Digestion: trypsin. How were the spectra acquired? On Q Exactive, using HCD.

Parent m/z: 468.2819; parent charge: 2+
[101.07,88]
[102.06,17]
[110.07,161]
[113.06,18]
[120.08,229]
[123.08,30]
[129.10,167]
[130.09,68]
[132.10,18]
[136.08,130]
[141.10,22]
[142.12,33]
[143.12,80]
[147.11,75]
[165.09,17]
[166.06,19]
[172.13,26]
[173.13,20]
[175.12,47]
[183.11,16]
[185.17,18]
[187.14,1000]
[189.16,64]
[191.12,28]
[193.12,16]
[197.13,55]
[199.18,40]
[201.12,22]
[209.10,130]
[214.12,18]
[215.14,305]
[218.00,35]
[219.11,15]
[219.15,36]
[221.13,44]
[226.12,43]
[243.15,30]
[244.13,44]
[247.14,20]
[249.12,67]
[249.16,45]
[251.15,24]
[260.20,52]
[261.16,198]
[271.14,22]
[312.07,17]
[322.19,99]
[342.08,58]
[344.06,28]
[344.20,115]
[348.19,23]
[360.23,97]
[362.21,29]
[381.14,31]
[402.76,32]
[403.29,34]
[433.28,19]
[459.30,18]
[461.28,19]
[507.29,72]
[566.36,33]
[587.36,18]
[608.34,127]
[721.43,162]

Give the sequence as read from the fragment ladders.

Precursor m/z 468.2819 at 2+ works out to 934.549 Da neutral mass.

Reading from the C-terminal end, the y series starts at water plus a proton (19.018):
y1 147.11: +128.09 = K
y2 261.16: +114.05 = N
y3 360.23: +99.07 = V
y4 507.29: +147.06 = F
y5 608.34: +101.05 = T
y6 721.43: +113.09 = L/I
Delta (MH+ - last y): 214.13 = a mass that would fit L/I + T

The steps fix <214.13>LTFVNK, where a mass stands for residues that they leave open. Each L may be isoleucine.

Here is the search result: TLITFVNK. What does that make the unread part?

TL accounts for the 214.13 gap (calc. 214.132).
The whole peptide comes to 934.549 Da, against 934.549 measured.

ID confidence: 0.99
Annotation:
- 147.11: y1 +K
- 261.16: y2 +N
- 360.23: y3 +V
- 507.29: y4 +F
- 608.34: y5 +T
- 721.43: y6 +I
- 215.14: b2 +TL
- 129.10: y1-H2O
- 130.09: y1-NH3
- 243.15: y2-H2O
- 244.13: y2-NH3
- 197.13: b2-H2O
- 187.14: a2
- 214.12: int(VN)
- 219.15: int(FV-CO)
- 221.13: int(TF-CO)
- 247.14: int(FV)
- 249.12: int(TF)
- 344.20: int(ITF-H2O)
- 348.19: int(TFV)
- 362.21: int(ITF)
- 461.28: int(ITFV)
- 120.08: imm. F